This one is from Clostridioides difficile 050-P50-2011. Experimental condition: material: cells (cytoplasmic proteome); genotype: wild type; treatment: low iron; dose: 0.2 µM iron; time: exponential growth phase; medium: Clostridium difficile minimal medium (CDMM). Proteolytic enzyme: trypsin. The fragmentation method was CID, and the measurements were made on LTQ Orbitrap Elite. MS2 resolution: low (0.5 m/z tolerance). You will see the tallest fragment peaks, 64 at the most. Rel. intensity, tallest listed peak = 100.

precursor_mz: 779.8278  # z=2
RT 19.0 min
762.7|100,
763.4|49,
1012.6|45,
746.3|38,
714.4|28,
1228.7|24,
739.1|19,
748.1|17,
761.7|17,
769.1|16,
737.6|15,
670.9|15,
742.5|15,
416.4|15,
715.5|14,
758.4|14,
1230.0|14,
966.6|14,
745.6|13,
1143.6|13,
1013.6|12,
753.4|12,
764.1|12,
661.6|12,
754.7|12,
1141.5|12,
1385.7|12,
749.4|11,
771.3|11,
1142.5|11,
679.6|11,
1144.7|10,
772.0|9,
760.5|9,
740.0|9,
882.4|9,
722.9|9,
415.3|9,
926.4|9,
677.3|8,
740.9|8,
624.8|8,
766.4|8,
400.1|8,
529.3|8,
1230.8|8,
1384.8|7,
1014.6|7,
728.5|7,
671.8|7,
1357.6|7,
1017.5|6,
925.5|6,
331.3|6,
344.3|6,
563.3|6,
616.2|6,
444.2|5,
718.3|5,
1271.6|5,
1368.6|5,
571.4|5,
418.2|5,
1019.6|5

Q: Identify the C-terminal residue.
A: That is arginine (R).

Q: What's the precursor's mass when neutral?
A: A neutral mass of 1557.641 Da follows from (m/z − 1.00728) × 2.

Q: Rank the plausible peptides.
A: NSESESM[Oxidation]TNM[Oxidation]QLR
ID confidence: 99%

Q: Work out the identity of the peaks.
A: b7-H2O = 763.4, y8 = 1012.6, y10 = 1228.7, y3 = 416.4, b10 = 1143.6, y8 13C = 1013.6, a7 = 753.4, y9 = 1141.5, y11++ = 679.6, b10 13C = 1144.7, y6-H2O = 760.5, b8 = 882.4, y12++ = 722.9, y5 = 677.3, b4-H2O = 400.1, b5-H2O = 529.3, b12 = 1384.8, y11 = 1357.6, y7 = 925.5, b3 = 331.3, y4 = 563.3, b6-H2O = 616.2, b11 = 1271.6, y9++ = 571.4, b4 = 418.2

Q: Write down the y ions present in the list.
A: y3, y4, y5, y7, y8, y9, y10, y11 and y12.

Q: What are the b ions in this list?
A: b3, b4, b8, b10, b11 and b12.

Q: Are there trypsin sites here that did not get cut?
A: No missed sites.

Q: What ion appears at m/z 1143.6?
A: Peak at m/z 1143.6, assigned b10: the first 10 residues (NSESESMTNM), charge 1+.